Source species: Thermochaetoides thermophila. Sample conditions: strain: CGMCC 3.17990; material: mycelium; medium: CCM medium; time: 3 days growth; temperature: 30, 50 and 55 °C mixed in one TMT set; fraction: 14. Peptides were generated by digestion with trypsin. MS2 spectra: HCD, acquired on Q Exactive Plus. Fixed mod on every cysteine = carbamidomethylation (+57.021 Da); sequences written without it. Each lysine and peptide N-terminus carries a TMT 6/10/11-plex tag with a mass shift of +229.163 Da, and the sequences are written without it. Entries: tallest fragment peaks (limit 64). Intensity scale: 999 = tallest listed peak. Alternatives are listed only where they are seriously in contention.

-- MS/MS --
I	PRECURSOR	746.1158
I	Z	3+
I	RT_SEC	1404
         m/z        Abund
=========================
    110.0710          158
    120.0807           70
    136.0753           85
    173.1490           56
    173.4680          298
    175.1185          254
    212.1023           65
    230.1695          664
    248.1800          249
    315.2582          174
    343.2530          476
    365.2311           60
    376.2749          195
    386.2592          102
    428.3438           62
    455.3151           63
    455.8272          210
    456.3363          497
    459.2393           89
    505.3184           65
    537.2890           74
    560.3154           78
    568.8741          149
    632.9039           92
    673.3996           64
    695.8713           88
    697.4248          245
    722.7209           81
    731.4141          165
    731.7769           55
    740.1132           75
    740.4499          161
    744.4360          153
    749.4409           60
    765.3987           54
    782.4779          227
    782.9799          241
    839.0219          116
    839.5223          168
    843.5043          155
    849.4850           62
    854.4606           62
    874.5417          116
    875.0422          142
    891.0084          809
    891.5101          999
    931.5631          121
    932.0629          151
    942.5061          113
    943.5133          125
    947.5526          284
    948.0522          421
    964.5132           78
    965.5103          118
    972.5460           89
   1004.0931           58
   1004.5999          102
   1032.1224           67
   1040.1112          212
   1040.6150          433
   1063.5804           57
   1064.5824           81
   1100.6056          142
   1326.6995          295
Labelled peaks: y(1) 175.1185, cleaved tag 230.1695, a(1) 315.2582, b(1) 343.2530, a(2) 428.3438, int. PK 455.3151, b(4)++ 455.8272, b(2) 456.3363, y(5) 560.3154, b(6)++ 568.8741, b(7)++ 632.9039, y(6) 673.3996, b(8)++ 697.4248, prec-H2O+++ 740.1132, prec-NH3+++ 740.4499, y(7) 744.4360, b(10)++ 782.4779, b(10)++ 13C 782.9799, b(11)++ 839.0219, b(11)++ 13C 839.5223, y(8) 843.5043, b(12)++ 874.5417, b(12)++ 13C 875.0422, y(14)++ 891.0084, y(14)++ 13C 891.5101, b(13)++ 931.5631, b(13)++ 13C 932.0629, y(15)++ 947.5526, y(15)++ 13C 948.0522, y(9) 972.5460, y(10) 1100.6056, y(12) 1326.6995
Proposed peptides: {"IIPKPEQEVALANVTR": 0.99}
Elemental formula: C95[13C]8H176N24[15N]2O28 | Monoisotopic mass: 2235.3356 Da | Matched intensity: 68% | Cleavages seen: 12 of 15 | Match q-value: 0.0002 | Protein: Putative transcriptional regulatory protein (CTHT_0070590, G0SHM7) | Protein's organism: Chaetomium thermophilum | Observed mass: 2235.326 Da | Stretches of unproven order: P3-K4, P5-E6, V14-T15